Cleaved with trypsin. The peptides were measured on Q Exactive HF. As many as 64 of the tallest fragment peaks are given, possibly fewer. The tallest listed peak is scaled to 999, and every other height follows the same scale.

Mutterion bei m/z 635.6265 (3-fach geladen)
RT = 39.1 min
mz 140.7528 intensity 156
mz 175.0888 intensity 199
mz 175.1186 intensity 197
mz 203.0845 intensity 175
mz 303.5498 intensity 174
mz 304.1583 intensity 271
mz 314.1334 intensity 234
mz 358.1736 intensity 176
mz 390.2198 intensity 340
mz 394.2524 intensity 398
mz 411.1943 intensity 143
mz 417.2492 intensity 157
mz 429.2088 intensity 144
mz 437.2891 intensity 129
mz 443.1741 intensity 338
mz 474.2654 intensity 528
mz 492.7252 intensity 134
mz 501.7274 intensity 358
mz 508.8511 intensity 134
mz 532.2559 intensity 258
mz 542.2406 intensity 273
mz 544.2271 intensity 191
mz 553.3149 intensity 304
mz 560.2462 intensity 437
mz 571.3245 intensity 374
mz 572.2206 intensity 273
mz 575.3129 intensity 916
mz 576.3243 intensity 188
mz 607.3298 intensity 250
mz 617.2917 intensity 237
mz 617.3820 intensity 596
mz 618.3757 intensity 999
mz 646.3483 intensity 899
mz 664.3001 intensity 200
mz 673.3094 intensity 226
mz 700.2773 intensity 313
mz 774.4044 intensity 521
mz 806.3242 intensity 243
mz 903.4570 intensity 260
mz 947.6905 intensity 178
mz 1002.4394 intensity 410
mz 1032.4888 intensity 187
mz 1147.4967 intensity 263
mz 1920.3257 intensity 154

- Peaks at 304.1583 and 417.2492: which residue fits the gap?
  The gap is 113.0909, which matches leucine or isoleucine (L/I), residue mass 113.0841.

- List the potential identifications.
  MASGGGVPTDEEQATGLER
Est. probability: 99%
Other possibilities: none

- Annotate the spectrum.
  175.1186 y1 | 304.1583 y2 | 417.2492 y3 | 474.2654 y4 | 575.3129 y5 | 646.3483 y6 | 774.4044 y7 | 903.4570 y8 | 1032.4888 y9 | 673.3094 y12(2+) | 203.0845 b2 | 560.2462 b7 | 664.3001 y12-H2O(2+) | 443.1741 b6-H2O | 542.2406 b7-H2O | 175.0888 a2 | 532.2559 a7 | 314.1334 int PTD | 358.1736 int QATG | 572.2206 int PTDEE | 700.2773 int PTDEEQ

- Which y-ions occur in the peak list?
  y1, y2, y3, y4, y5, y6, y7, y8, y9 and y12.

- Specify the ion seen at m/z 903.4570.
  The peak at m/z 903.4570 is the ion y8, which here means the last 8 residues (EQATGLER), charge 1+.

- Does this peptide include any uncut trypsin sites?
  The peptide contains none.